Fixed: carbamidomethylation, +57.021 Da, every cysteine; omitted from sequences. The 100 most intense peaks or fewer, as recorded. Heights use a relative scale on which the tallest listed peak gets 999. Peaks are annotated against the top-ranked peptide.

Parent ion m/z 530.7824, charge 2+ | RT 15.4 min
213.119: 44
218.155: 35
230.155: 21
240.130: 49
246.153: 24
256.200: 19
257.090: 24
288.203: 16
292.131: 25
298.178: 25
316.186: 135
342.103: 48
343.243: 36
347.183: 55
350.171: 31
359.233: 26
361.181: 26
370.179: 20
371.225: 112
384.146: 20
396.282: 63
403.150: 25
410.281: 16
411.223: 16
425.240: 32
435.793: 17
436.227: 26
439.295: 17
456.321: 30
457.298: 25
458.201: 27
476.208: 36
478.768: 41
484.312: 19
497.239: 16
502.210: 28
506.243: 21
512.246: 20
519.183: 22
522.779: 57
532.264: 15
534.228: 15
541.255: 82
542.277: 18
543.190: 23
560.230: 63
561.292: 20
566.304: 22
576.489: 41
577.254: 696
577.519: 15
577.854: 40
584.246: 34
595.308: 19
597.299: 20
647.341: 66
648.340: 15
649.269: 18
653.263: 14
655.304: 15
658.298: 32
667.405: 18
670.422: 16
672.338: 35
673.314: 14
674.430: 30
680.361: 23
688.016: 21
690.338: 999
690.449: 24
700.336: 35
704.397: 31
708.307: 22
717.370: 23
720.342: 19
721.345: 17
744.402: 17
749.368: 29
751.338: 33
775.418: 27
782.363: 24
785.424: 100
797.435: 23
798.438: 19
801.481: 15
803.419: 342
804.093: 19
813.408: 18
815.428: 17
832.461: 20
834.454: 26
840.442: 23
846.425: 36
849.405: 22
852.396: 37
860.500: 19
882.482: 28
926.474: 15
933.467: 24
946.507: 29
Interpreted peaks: y2 +AR = 246.153; y3 +D = 361.181; y4 +D = 476.208; y5 +T = 577.254; y6 +L = 690.338; y7 +L = 803.419; b4 = 371.225; b5 +L = 484.312; y4-H2O = 458.201; y5-NH3 = 560.230; y6-H2O = 672.338; y6-NH3 = 673.314; y7-H2O = 785.424; b3-H2O = 240.130
Peptide: GSLLLTDDAR - 99%
Elemental formula: C44H77N13O17; Theoretical neutral mass: 1059.5560 Da; Bond coverage: 6 of 9; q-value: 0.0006; Precursor neutral mass: 1059.550 Da

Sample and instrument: Enzyme used for proteolysis: trypsin. The mass spectrometer used for acquisition was timsTOF Pro.